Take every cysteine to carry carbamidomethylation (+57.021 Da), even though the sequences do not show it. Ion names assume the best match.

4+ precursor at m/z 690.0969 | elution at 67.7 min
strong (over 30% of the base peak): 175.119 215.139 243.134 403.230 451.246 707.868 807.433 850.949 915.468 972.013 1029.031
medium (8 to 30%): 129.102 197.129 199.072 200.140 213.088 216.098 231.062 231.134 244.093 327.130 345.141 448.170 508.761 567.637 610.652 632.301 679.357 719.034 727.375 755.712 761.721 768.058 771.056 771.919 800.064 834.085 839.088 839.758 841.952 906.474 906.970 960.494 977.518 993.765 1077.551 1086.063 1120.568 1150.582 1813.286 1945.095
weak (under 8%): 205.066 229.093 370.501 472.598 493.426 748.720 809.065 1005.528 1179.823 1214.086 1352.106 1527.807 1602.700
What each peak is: 175.119 = y1, 200.140 = int(AK), 215.139 = a2, 216.098 = int(TN), 229.093 = int(NN), 231.062 = int(DD), 243.134 = b2, 244.093 = int(NE), 327.130 = int(ETN-H2O), 345.141 = int(ETN), 403.230 = y3, 451.246 = y7++, 508.761 = y8++, 567.637 = y15+++, 610.652 = y16+++, 632.301 = y5, 679.357 = y11++, 707.868 = y12++, 771.919 = y13++, 807.433 = y14++, 839.088 = y22+++, 841.952 = y15-H2O++, 850.949 = y15++, 906.474 = y16-H2O++, 906.970 = y16-NH3++, 915.468 = y16++, 972.013 = y17++, 1029.031 = y18++, 1077.551 = y19-NH3++, 1086.063 = y19++, 1120.568 = b20++, 1150.582 = y20++
What it could be:
1. IETNENNLESAKGLLDDLRNDLDR - very strong
Formula: C113H189N35O45; Mass error: +0.3 ppm; Organism: Homo sapiens; Residues whose order the peaks leave open: I1-E2, T3-N4, L14-D16, L18-R19, L22-D23

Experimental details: Sample organism: Homo sapiens. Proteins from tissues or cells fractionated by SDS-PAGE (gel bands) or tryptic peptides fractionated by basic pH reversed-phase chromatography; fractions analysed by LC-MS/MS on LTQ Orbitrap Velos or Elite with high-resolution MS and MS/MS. Experimental condition: clinical group: histologically normal; time: fetal; material: ovary; extract: basic reversed-phase peptide fractionation; method: basic reversed-phase fractionation, LTQ Orbitrap Elite; fraction: 10. Digested with trypsin. Fragmentation | HCD.